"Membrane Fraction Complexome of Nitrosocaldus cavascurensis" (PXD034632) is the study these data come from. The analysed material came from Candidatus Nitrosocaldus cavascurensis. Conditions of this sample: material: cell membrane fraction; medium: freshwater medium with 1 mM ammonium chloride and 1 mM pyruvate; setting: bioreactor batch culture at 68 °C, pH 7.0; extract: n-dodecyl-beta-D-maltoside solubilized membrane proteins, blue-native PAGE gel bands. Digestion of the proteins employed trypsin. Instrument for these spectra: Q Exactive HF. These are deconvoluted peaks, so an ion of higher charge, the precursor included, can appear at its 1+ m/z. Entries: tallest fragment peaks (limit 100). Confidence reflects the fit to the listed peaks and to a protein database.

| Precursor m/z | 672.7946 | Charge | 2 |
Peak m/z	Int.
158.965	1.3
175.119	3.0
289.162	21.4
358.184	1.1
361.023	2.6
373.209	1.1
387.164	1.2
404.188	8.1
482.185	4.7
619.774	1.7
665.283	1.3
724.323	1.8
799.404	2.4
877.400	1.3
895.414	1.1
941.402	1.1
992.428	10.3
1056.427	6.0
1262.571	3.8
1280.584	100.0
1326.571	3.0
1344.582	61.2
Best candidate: VSTGDGGM(ox)VVDGGR with a sodium ion in place of a proton (+21.982 Da); the site is not settled - 40% / other - 60%
Matched peaks:
175.119  y1
289.162  y3
387.164  y4-NH3
404.188  y4
482.185  b5
799.404  y9-CH4SO
877.400  b10-CH4SO
941.402  b10
992.428  b11-CH4SO
1056.427  b11
1344.582  parent